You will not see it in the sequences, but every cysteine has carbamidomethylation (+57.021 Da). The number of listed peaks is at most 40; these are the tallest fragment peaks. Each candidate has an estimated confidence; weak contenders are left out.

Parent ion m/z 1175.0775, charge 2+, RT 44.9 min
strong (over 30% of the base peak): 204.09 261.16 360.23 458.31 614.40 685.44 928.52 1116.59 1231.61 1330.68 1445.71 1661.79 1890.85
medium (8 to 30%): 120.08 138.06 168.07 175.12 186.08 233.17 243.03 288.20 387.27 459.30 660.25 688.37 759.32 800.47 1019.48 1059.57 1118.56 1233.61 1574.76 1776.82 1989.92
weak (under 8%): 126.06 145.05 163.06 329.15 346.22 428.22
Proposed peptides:
- IFVVNDSEDVDGMQDAGVAVLR, high, 99%
Chemical formula: C100H161N27O36S
Intensity explained: 85%
Bond coverage: 19 of 21
Protein: UDP-glucose:glycoprotein glucosyltransferase 1 (UGGT1, Q9NYU2)
Location: 532-553
Species: Homo sapiens
Peaks accounted for:
- y1, 175.12
- y2, 288.20
- y3, 387.27
- y4, 458.31
- y6, 614.40
- y7, 685.44
- y8, 800.47
- y9, 928.52
- y10, 1059.57
- y11, 1116.59
- y12, 1231.61
- y13, 1330.68
- y14, 1445.71
- y15, 1574.76
- y16, 1661.79
- y17, 1776.82
- y18, 1890.85
- y19, 1989.92
- b2, 261.16
- b3, 360.23
- b6, 688.37
- b9, 1019.48
- a2, 233.17
- internal VND, 329.15
- internal FVV, 346.22
- internal VVND, 428.22
- immonium F, 120.08

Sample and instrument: The sample was sourced from Homo sapiens. MS/MS fragmentation: HCD.